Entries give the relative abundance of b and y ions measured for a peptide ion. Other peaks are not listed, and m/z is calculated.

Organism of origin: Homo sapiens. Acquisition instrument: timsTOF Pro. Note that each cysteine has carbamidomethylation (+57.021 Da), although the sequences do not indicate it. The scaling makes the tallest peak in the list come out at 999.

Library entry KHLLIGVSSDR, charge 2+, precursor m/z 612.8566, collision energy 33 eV
379.2452 772 b3+
492.3293 894 b4+
563.2784 528 y5+
605.4133 382 b5+
620.2998 495 y6+
733.3839 463 y7+
846.4680 788 y8+
959.5520 999 y9+
1096.6110 382 y10+

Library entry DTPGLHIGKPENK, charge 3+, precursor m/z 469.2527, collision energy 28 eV
244.1292 291 y4++
261.1557 455 y2+
336.6874 429 y6++
390.1983 378 y3+
396.2060 304 b8++
461.7589 317 y8++
484.2402 192 b5+
487.2511 999 y4+
518.3009 669 y9++
546.8116 711 y10++
595.3380 352 y11++
672.3675 819 y6+
785.4516 400 y7+
922.5105 500 y8+
1035.5946 170 y9+
1092.6160 240 y10+

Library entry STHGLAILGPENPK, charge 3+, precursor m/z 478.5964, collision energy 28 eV
292.6556 884 y5++
358.2085 423 y3+
383.1674 487 b4+
487.2511 852 y4+
496.2514 666 b5+
538.7904 378 b11++
567.2885 999 b6+
584.3038 621 y5+
641.3253 442 y6+
680.3726 858 b7+
754.4094 621 y7+

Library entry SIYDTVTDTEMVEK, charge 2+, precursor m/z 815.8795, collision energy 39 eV
375.2238 783 y3+
479.2137 176 b4+
506.2643 264 y4+
580.2613 382 b5+
635.3069 534 y5+
679.3297 543 b6+
780.3774 328 b7+
851.3815 945 y7+
952.4292 999 y8+
1051.4976 220 y9+
1152.5453 397 y10+
1267.5723 313 y11+
1430.6355 358 y12+

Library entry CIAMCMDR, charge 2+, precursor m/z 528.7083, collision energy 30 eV
274.1220 427 b2+
345.1591 537 b3+
421.1864 299 y3+
581.2170 192 y4+
712.2575 764 y5+
767.2708 117 b6+
783.2946 999 y6+
896.3787 210 y7+

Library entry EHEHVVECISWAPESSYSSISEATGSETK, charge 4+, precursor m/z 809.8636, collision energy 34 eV
430.6985 380 b7++
464.2351 235 y4+
510.7138 421 b8++
521.2566 336 y5+
567.2559 453 b9++
598.7857 518 y12++
610.7719 360 b10++
622.3043 235 y6+
632.2787 352 b5+
680.3174 607 y13++
693.3414 821 y7+
731.3471 267 b6+
739.3301 760 b12++
822.3840 421 y8+
831.8707 230 y16++
852.3777 303 b14++
860.3897 36 b7+
880.3970 36 y17++
909.4160 999 y9+
915.9156 263 y18++
939.4098 380 b16++
1020.4203 40 b8+
1020.9415 404 b17++
1022.5001 477 y10+
1107.9735 311 b19++
1109.5321 376 y11+
1133.5044 186 b9+
1196.5641 226 y12+
1208.0315 222 b21++
1220.5365 206 b10+
1359.6274 307 y13+
1406.6157 129 b11+
1430.6219 174 b26++
1477.6528 77 b12+

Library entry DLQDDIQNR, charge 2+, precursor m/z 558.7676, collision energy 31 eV
417.2205 999 y3+
530.3045 586 y4+
645.3315 759 y5+
760.3584 579 y6+
888.4170 354 y7+

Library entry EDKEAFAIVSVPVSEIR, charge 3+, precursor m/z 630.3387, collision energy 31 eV
573.2515 999 b5+
693.3692 385 b13++
700.3988 492 y6+
720.3199 342 b6+
791.3570 94 b7+
799.4672 220 y7+
886.4993 244 y8+
904.4411 189 b8+
1003.5095 197 b9+
1090.5415 268 b10+

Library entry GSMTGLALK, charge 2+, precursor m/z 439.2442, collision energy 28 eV
260.1969 469 y2+
444.3181 530 y4+
501.3395 497 y5+
602.3872 999 y6+
733.4277 682 y7+